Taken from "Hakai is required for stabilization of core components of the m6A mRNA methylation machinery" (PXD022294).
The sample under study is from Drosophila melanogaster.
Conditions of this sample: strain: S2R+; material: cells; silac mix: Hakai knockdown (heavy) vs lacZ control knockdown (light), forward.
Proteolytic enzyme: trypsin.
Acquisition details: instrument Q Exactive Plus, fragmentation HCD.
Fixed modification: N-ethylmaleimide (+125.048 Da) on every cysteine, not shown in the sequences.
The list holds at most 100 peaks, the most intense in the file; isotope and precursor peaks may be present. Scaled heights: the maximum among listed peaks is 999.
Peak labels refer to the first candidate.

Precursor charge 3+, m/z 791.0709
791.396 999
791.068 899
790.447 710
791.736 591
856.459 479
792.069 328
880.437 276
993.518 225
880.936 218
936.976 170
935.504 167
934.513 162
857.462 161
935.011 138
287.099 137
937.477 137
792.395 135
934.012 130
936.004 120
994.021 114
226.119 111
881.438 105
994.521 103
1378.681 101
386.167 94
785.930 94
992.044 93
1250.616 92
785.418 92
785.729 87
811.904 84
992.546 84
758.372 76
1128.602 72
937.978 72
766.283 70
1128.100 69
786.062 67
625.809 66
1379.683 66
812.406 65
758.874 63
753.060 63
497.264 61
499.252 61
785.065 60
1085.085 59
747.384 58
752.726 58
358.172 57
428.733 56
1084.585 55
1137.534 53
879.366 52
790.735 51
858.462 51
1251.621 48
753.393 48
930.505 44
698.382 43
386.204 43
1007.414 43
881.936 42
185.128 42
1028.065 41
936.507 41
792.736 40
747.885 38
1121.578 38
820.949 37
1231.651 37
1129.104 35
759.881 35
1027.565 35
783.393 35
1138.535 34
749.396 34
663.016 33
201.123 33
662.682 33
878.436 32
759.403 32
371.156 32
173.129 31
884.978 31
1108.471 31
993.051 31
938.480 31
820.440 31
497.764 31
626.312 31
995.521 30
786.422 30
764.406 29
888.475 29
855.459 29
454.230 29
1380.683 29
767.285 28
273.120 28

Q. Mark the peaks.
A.
y1 185.128
b3 287.099
a4 358.172
b4 386.167
y8++ 428.733
y9++ 497.264
y9++ isotope 497.764
b5 499.252
b11++ 625.809
b11++ isotope 626.312
y13++ 747.384
y13++ isotope 747.885
b7 749.396
y20+++ 752.726
y20+++ isotope 753.060
y20+++ 2nd isotope 753.393
b13++ 758.372
b13++ isotope 758.874
y7 759.403
precursor-H2O+++ 785.065
precursor+++ 791.068
precursor+++ isotope 791.396
precursor+++ 2nd isotope 791.736
precursor+++ 3rd isotope 792.069
y14++ 811.904
y14++ isotope 812.406
y8 856.459
y8 isotope 857.462
y8 2nd isotope 858.462
b8 878.436
y15++ 880.437
y15++ isotope 880.936
y15++ 2nd isotope 881.438
y15++ 3rd isotope 881.936
y16++ 936.976
y16++ isotope 937.477
y16++ 2nd isotope 937.978
y16++ 3rd isotope 938.480
y9 993.518
y9 isotope 994.521
y9 2nd isotope 995.521
y10 1121.578
b10 1137.534
b10 isotope 1138.535
b11 1250.616
b11 isotope 1251.621
b12 1378.681
b12 isotope 1379.683
b12 2nd isotope 1380.683

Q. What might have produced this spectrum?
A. DGNVLLHEMQIQHPTASMIAR[Label:13C(6)15N(4)] (prob. 99%)